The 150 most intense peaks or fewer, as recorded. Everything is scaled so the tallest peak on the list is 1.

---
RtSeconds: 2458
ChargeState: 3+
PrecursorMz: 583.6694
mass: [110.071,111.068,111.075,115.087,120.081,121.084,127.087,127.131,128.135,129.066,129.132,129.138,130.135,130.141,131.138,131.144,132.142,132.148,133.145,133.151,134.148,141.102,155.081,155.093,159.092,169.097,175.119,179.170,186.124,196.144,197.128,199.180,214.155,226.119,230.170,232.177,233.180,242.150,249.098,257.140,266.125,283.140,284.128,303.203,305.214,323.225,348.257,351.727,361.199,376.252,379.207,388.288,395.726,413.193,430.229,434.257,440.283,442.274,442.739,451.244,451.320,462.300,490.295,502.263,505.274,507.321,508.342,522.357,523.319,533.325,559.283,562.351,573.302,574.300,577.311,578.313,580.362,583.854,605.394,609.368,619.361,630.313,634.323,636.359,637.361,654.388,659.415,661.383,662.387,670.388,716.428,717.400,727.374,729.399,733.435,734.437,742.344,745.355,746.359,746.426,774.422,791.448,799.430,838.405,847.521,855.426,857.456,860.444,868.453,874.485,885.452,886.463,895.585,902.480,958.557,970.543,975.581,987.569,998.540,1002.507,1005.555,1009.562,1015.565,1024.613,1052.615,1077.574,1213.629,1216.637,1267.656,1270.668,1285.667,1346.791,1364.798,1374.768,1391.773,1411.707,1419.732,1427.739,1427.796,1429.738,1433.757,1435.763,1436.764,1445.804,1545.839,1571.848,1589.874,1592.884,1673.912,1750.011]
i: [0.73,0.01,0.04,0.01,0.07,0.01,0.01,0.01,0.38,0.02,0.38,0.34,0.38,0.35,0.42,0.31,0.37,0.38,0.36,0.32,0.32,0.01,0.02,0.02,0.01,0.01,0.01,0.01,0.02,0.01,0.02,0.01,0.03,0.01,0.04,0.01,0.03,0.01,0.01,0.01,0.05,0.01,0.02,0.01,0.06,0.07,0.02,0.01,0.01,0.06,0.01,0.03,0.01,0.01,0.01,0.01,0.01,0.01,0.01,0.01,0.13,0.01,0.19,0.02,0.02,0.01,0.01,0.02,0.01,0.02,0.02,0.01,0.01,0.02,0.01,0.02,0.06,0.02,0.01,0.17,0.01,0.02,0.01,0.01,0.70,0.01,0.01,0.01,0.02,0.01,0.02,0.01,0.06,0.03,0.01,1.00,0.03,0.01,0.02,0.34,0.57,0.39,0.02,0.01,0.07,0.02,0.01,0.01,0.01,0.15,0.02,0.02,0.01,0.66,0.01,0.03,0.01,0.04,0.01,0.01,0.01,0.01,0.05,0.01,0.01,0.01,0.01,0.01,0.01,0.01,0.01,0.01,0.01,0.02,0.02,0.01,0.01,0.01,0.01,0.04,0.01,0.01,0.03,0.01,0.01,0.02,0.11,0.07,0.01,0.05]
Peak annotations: imm(H) = 110.071, imm(H) iso1 = 111.075, imm(F) = 120.081, imm(F) iso1 = 121.084, internal-PG-CO = 127.087, tag reporter = 127.131, tag reporter = 128.135, tag reporter = 129.132, tag reporter = 129.138, tag reporter = 130.135, tag reporter = 130.141, tag reporter = 131.138, tag reporter = 131.144, tag reporter = 132.142, tag reporter = 132.148, tag reporter = 133.145, tag reporter = 133.151, tag reporter = 134.148, internal-PG = 155.081, internal-QI-CO = 214.155, internal-QI = 242.150, internal-HQ = 266.125, intact tag = 305.214, a(1) = 348.257, b(1) = 376.252, internal-HQI = 379.207, internal-FHQ = 413.193, b(5)-H2O++ = 442.739, y(1) = 451.320, a(2) = 462.300, b(2) = 490.295, y(2)-H2O = 562.351, y(2) = 580.362, a(3) = 609.368, b(3) = 637.361, y(4)-H2O = 716.428, y(4) = 734.437, a(4) = 746.426, b(4) = 774.422, y(5) = 847.521, a(5) = 874.485, b(5)-NH3 = 885.452, b(5)-NH3 iso1 = 886.463, b(5) = 902.480, y(6)-NH3 = 958.557, y(6) = 975.581, a(6) = 987.569, b(6)-NH3 = 998.540, b(6) = 1015.565
Match: (+304.21)-ANFHQIPGEK(+304.21) (confidence 0.99)
PTMs: a TMTpro tag on the N-terminus and a TMTpro tag on K10; Elemental formula: C67[13C]14H127N17[15N]4O21; Monoisotopic mass: 1747.9866 Da; Precursor error: -0.2 ppm; Share of listed intensity explained: 83%; Cleavages seen: 8 of 9; Precursor neutral mass: 1747.986 Da; Order taken from the database: P7-G8

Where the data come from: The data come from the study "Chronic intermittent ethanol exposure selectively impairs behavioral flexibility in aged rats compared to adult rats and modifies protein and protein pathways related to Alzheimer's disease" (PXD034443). Sample from Rattus norvegicus. Conditions of this sample: material: hippocampus; time: aged (70 weeks old at start); tmt mix: ethanol gavage and water gavage rats; fraction: 6. Proteins were cut into peptides with trypsin. Instrument for these spectra: Q Exactive HF.